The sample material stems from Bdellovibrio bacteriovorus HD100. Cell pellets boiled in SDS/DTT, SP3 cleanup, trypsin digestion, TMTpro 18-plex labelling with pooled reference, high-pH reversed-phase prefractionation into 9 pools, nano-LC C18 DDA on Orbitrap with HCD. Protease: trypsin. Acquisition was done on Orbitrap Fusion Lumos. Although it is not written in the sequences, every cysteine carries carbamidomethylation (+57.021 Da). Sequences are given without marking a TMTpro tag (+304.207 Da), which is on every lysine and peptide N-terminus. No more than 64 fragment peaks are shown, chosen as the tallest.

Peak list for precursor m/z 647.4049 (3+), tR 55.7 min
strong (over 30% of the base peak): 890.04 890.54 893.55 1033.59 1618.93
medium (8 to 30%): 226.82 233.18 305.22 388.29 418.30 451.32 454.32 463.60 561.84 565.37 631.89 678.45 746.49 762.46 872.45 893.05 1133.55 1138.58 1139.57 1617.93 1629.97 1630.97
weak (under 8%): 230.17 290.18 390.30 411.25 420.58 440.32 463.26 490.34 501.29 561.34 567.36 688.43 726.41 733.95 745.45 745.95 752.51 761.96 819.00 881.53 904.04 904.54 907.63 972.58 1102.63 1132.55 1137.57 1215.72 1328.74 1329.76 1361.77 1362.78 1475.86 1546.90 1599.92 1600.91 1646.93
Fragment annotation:
| m/z | ion |
|---|---|
| 451.32 | y1 +K |
| 565.37 | y2 +N |
| 678.45 | y3 +L |
| 1033.59 | y6 +PEE |
| 761.96 | y8^2 +GK |
| 418.30 | b1 +I |
| 907.63 | b3 +GK |
| 454.32 | b3^2 |
| 567.36 | b5^2 +PE |
| 631.89 | b6^2 +E |
| 688.43 | b7^2 +L |
| 745.45 | b8^2 +N |
| 390.30 | a1 |
| 305.22 | whole tag |
| 745.95 | b8^2 iso1 |
| 762.46 | y8^2 iso1 |
Putative peptide: IGKPEELNK
Posterior probability: 99%
PTMs: only the fixed ones
Elemental formula: C69[13C]21H153N15[15N]6O24
Calculated mass: 1939.1924 Da
Intensity explained: 23%
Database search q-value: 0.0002
Organism: Bdellovibrio bacteriovorus
Residues the ladder does not order: G2-K3, P4-E5